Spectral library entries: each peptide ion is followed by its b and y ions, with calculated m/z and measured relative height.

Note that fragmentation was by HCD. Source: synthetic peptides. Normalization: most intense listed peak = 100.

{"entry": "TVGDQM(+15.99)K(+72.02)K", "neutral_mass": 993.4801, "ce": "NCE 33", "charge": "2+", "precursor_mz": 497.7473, "peak_list": [[147.113, 100, "y(1)"], [201.123, 15, "b(2)"], [258.145, 42, "b(3)"], [369.179, 2, "y(5)²⁺"], [494.264, 98, "y(3)"], [501.230, 8, "b(5)"]]}

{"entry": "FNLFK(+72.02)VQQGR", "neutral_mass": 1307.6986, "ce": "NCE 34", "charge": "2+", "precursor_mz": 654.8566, "peak_list": [[175.119, 12, "y(1)"], [232.140, 13, "y(2)"], [262.119, 100, "b(2)"], [360.199, 15, "y(3)"], [375.203, 30, "b(3)"], [394.225, 3, "y(6)²⁺"], [467.759, 4, "y(7)²⁺"], [488.258, 37, "y(4)"], [522.271, 3, "b(4)"], [524.301, 2, "y(8)²⁺"], [587.326, 68, "y(5)"], [722.387, 2, "b(5)"], [787.442, 96, "y(6)"], [821.456, 1, "b(6)"], [934.510, 96, "y(7)"], [949.514, 3, "b(7)"], [1047.595, 46, "y(8)"], [1161.637, 7, "y(9)"]]}

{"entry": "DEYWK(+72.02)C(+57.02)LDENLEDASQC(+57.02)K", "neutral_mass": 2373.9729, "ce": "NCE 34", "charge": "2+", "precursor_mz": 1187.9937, "peak_list": [[147.113, 13, "y(1)"], [245.077, 100, "b(2)"], [408.140, 66, "b(3)"], [532.737, 8, "y(9)²⁺"], [594.219, 20, "b(4)"], [794.336, 13, "b(5)"]]}

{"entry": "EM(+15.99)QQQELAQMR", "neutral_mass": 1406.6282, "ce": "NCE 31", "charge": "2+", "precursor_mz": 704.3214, "peak_list": [[175.119, 100, "y(1)"], [277.085, 13, "b(2)"], [306.159, 31, "y(2)"], [434.218, 29, "y(3)"], [438.224, 1, "y(7)²⁺"], [505.255, 32, "y(4)"], [533.202, 13, "b(4)"], [566.282, 4, "y(9)²⁺"], [618.339, 23, "y(5)"], [639.800, 3, "y(10)²⁺"], [661.261, 2, "b(5)"], [747.382, 28, "y(6)"], [875.440, 47, "y(7)"], [974.425, 1, "b(8)"], [1003.499, 22, "y(8)"], [1131.557, 13, "y(9)"], [1233.524, 20, "b(10)"]]}

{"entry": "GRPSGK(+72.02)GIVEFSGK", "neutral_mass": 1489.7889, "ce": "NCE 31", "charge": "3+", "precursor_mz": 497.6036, "peak_list": [[147.113, 8, "y(1)"], [204.134, 18, "y(2)"], [214.130, 11, "b(2)"], [219.621, 1, "y(4)²⁺"], [291.166, 34, "y(3)"], [311.183, 1, "b(3)"], [328.180, 36, "b(6)²⁺"], [333.676, 8, "y(6)²⁺"], [356.690, 37, "b(7)²⁺"], [398.215, 3, "b(4)"], [413.233, 18, "b(8)²⁺"], [438.235, 43, "y(4)"], [455.236, 9, "b(5)"], [462.767, 3, "b(9)²⁺"], [518.787, 1, "y(9)²⁺"], [527.288, 1, "b(10)²⁺"], [547.298, 1, "y(10)²⁺"], [567.277, 51, "y(5)"], [600.822, 1, "b(11)²⁺"], [639.340, 2, "y(12)²⁺"], [644.338, 1, "b(12)²⁺"], [655.352, 29, "b(6)"], [666.346, 100, "y(6)"], [712.374, 74, "b(7)"], [779.430, 11, "y(7)"], [825.458, 23, "b(8)"], [836.451, 32, "y(8)"], [924.526, 2, "b(9)"], [1036.567, 1, "y(9)"], [1053.569, 1, "b(10)"], [1093.589, 1, "y(10)"]]}

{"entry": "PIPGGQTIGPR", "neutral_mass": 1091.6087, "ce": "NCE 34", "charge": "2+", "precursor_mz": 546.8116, "peak_list": [[175.119, 12, "y(1)"], [211.144, 10, "b(2)"], [272.166, 2, "y(5)²⁺"], [272.172, 2, "y(2)"], [308.197, 1, "b(3)"], [329.193, 8, "y(3)"], [365.218, 1, "b(4)"], [422.240, 1, "b(5)"], [441.743, 52, "y(9)²⁺"], [442.277, 5, "y(4)"], [498.285, 1, "y(10)²⁺"], [543.325, 8, "y(5)"], [671.383, 3, "y(6)"], [728.405, 12, "y(7)"], [785.426, 36, "y(8)"], [882.479, 100, "y(9)"], [995.563, 1, "y(10)"]]}

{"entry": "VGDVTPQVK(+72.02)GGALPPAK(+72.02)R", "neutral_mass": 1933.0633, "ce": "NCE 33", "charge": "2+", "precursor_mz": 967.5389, "peak_list": [[175.119, 23, "y(1)"], [272.124, 19, "b(3)"], [371.193, 5, "b(4)"], [375.235, 8, "y(2)"], [446.272, 3, "y(3)"], [472.240, 9, "b(5)"], [543.325, 10, "y(4)"], [640.378, 100, "y(5)"], [697.352, 7, "b(7)"], [731.922, 17, "y(13)²⁺"], [753.462, 12, "y(6)"], [824.499, 8, "y(7)"], [881.520, 12, "y(8)"], [938.542, 59, "y(9)"], [1138.658, 53, "y(10)"], [1237.726, 24, "y(11)"], [1365.785, 5, "y(12)"], [1462.838, 63, "y(13)"], [1563.885, 5, "y(14)"]]}

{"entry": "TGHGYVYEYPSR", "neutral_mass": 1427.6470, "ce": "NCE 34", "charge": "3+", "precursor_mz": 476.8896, "peak_list": [[159.076, 2, "b(2)"], [175.119, 46, "y(1)"], [180.106, 16, "y(3)²⁺"], [261.637, 3, "y(4)²⁺"], [262.151, 12, "y(2)"], [296.135, 7, "b(3)"], [353.157, 11, "b(4)"], [359.204, 100, "y(3)"], [457.224, 3, "y(7)²⁺"], [516.220, 29, "b(5)"], [522.267, 63, "y(4)"], [615.289, 41, "b(6)"], [651.310, 35, "y(5)"], [778.352, 14, "b(7)"], [814.373, 10, "y(6)"], [907.394, 12, "b(8)"]]}

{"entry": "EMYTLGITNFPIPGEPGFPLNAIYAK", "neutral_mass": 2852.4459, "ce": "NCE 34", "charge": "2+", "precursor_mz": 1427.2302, "peak_list": [[147.113, 36, "y(1)"], [261.090, 37, "b(2)"], [381.213, 84, "y(3)"], [889.514, 100, "y(8)"], [1190.657, 88, "y(11)"], [1473.774, 87, "y(14)"]]}

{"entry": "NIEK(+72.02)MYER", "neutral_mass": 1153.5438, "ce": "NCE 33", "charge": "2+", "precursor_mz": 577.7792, "peak_list": [[175.119, 24, "y(1)"], [228.134, 12, "b(2)"], [304.162, 6, "y(2)"], [357.177, 7, "b(3)"], [399.694, 2, "y(5)²⁺"], [467.225, 15, "y(3)"], [557.293, 1, "b(4)"], [598.265, 31, "y(4)"], [688.333, 1, "b(5)"], [798.381, 37, "y(5)"], [927.424, 100, "y(6)"], [1040.508, 3, "y(7)"]]}

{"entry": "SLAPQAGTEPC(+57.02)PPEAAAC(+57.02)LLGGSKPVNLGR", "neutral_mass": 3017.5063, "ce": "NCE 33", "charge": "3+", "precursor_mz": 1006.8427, "peak_list": [[175.119, 21, "y(1)"], [201.123, 21, "b(2)"], [232.140, 6, "y(2)"], [272.160, 5, "b(3)"], [459.267, 6, "y(4)"], [492.783, 6, "y(10)²⁺"], [549.325, 4, "y(11)²⁺"], [568.309, 6, "b(6)"], [655.389, 32, "y(6)"], [783.484, 6, "y(7)"], [870.516, 4, "y(8)"], [905.486, 8, "y(18)²⁺"], [927.537, 12, "y(9)"], [954.012, 100, "y(19)²⁺"], [984.559, 50, "y(10)"], [1082.554, 36, "y(21)²⁺"], [1097.643, 28, "y(11)"], [1147.075, 5, "y(22)²⁺"], [1197.599, 5, "y(23)²⁺"], [1210.727, 8, "y(12)"], [1261.628, 10, "y(25)²⁺"], [1370.757, 12, "y(13)"], [1441.794, 14, "y(14)"], [1512.832, 8, "y(15)"], [1583.869, 7, "y(16)"], [1907.017, 8, "y(19)"]]}

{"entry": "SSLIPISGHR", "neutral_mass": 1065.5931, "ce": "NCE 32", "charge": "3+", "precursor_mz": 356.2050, "peak_list": [[156.593, 1, "y(2)²⁺"], [175.071, 24, "b(2)"], [175.119, 34, "y(1)"], [228.619, 4, "y(4)²⁺"], [285.161, 4, "y(5)²⁺"], [288.155, 14, "b(3)"], [312.178, 3, "y(2)"], [333.688, 100, "y(6)²⁺"], [369.199, 12, "y(3)"], [390.230, 11, "y(7)²⁺"], [401.239, 7, "b(4)"], [446.748, 1, "b(9)²⁺"], [446.772, 2, "y(8)²⁺"], [456.231, 90, "y(4)"], [498.292, 9, "b(5)"], [569.315, 21, "y(5)"], [611.376, 1, "b(6)"], [666.368, 52, "y(6)"], [755.430, 1, "b(8)"], [779.452, 2, "y(7)"], [892.489, 1, "b(9)"]]}

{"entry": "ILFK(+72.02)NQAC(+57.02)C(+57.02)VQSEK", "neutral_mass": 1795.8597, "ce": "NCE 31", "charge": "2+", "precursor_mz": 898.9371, "peak_list": [[147.113, 89, "y(1)"], [227.175, 100, "b(2)"], [276.155, 8, "y(2)"], [363.187, 63, "y(3)"], [374.244, 19, "b(3)"], [444.253, 8, "b(7)²⁺"], [491.246, 28, "y(4)"], [555.239, 2, "y(9)²⁺"], [574.360, 4, "b(4)"], [590.314, 46, "y(5)"], [612.261, 8, "y(10)²⁺"], [712.319, 8, "y(11)²⁺"], [761.363, 16, "b(12)²⁺"], [816.461, 2, "b(6)"], [1047.529, 4, "b(8)"], [1223.514, 30, "y(10)"]]}